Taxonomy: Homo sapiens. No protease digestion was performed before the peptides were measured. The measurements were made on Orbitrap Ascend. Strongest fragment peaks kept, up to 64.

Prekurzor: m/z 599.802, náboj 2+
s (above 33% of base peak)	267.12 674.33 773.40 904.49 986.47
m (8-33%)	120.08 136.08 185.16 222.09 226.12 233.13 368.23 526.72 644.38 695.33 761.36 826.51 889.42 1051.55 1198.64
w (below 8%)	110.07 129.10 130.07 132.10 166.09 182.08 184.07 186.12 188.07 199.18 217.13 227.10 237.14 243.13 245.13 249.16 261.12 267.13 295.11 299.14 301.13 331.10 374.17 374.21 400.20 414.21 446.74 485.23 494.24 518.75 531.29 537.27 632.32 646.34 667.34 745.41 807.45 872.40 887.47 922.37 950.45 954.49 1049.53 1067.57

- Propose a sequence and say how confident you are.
  MYPYIYHVL - firm, 99%

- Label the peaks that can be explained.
  - 110.07: imm(H)
- 132.10: y(1)
- 136.08: imm(Y)
- 267.12: a(2)
- 295.11: b(2)
- 368.23: y(3)
- 374.21: PYI internal
- 400.20: YHV internal
- 414.21: IYH internal
- 531.29: y(4)
- 537.27: YPYI internal
- 644.38: y(5)
- 674.33: PYIYH internal
- 773.40: PYIYHV internal
- 807.45: y(6)
- 904.49: y(7)
- 1067.57: y(8)

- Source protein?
  Constitutive coactivator of PPAR-gamma-like protein 2 (FAM120C, Q9NX05), residues 620 to 628.

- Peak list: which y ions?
  y1, y3, y4, y5, y6, y7 and y8.

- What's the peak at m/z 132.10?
  m/z 132.10 is identified as y(1), representing the last residue (L), charge 1+.

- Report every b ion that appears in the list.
  b2.